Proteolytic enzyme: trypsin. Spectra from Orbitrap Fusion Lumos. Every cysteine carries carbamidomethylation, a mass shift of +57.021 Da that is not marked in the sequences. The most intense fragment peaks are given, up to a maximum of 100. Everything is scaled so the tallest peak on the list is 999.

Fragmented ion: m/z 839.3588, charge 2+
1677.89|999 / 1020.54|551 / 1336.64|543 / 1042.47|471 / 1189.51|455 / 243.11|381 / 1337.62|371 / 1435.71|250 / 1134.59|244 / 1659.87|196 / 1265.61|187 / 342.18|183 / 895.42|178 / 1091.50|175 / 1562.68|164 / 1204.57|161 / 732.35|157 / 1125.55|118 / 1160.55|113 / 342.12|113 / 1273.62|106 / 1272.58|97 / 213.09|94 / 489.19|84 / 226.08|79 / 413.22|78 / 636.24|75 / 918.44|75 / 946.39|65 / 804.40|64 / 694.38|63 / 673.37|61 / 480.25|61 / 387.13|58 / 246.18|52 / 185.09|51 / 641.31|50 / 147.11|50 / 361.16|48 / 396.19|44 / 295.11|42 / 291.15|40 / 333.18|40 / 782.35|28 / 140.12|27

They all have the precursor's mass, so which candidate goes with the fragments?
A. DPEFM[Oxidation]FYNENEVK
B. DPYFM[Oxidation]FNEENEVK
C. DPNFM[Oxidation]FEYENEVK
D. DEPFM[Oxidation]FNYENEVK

A, peptide DPEFM[Oxidation]FYNENEVK. Ion types: b and y; matched: 11 for A, 4 for B, 4 for C and 9 for D.

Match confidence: 99%
Peak annotations:
  147.11 y1
  185.09 a2
  213.09 b2
  246.18 y2
  342.12 b3
  489.19 b4
  636.24 b5
  732.35 y6
  895.42 y7
  1042.47 y8
  1189.51 y9
  1272.58 y10-CH4SO
  1562.68 y12
Likely interfering peptide: NQVAMNPTQTIFDAK (2+, m/z 839.42): b2 243.11, y3 333.18, y9 1020.54, y11 1265.61, y13 1435.71